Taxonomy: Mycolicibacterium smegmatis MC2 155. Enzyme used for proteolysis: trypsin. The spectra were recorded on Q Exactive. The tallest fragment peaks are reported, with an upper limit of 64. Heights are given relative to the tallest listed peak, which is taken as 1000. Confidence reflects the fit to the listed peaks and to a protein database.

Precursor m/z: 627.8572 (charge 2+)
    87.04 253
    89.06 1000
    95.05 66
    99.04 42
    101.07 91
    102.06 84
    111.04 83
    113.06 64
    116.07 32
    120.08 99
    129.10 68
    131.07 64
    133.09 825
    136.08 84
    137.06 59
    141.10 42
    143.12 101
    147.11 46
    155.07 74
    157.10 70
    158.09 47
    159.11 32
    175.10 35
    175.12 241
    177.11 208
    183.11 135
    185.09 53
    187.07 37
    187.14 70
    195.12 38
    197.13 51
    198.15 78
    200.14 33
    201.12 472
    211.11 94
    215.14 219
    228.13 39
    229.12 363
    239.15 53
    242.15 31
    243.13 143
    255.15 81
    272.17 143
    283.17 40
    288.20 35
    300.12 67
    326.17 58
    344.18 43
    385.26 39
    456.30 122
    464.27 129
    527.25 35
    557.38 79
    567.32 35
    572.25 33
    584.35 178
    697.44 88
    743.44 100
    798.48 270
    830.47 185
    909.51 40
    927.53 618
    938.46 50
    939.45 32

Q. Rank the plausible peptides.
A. {"EVVPSDAGVIIR": "99%"}

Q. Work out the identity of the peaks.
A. 175.12 [y1]; 288.20 [y2]; 557.38 [y5]; 743.44 [y7]; 830.47 [y8]; 927.53 [y9]; 464.27 [y9++]; 229.12 [b2]; 158.09 [y1-NH3]; 211.11 [b2-H2O]; 102.06 [a1]; 201.12 [a2]; 228.13 [int AGV]; 300.12 [int PSD]; 527.25 [int PSDAGV]

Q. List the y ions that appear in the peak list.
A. y1, y2, y5, y7, y8 and y9.

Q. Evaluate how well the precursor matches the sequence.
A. The theoretical value, m/z 627.8563, yields a relative error of +1.5 ppm.

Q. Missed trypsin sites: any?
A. No missed cleavages.